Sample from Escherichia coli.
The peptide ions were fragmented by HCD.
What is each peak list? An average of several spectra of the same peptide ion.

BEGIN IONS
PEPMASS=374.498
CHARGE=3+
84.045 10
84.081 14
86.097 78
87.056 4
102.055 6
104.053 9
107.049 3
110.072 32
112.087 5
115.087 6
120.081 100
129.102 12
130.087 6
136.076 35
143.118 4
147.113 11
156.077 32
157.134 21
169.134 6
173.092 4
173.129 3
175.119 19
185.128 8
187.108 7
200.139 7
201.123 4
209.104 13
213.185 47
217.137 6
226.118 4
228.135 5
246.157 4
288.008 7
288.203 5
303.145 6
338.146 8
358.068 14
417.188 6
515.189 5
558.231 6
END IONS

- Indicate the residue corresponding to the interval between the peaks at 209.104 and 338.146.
  The two peaks differ by 129.042; this matches glutamate (E), residue mass 129.043.

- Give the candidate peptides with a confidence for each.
  AHEYGFNFH
Reliability: near certain, 99%

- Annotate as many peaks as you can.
  84.045 -> imm. E-H2O, 87.056 -> imm. N, 102.055 -> imm. E, 110.072 -> imm. H, 120.081 -> imm. F, 136.076 -> imm. Y, 156.077 -> y1, 209.104 -> b2, 303.145 -> y2, 338.146 -> b3, 417.188 -> y3, 558.231 -> b5

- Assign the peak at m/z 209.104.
  Assignment for m/z 209.104: b2, i.e. the first 2 residues (AH), charge 1+.

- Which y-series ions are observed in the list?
  y1, y2 and y3.

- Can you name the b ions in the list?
  b2, b3 and b5.

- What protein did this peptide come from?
  Putative acid--amine ligase YgiC (ygiC, P0ADT5), residues 16 to 24.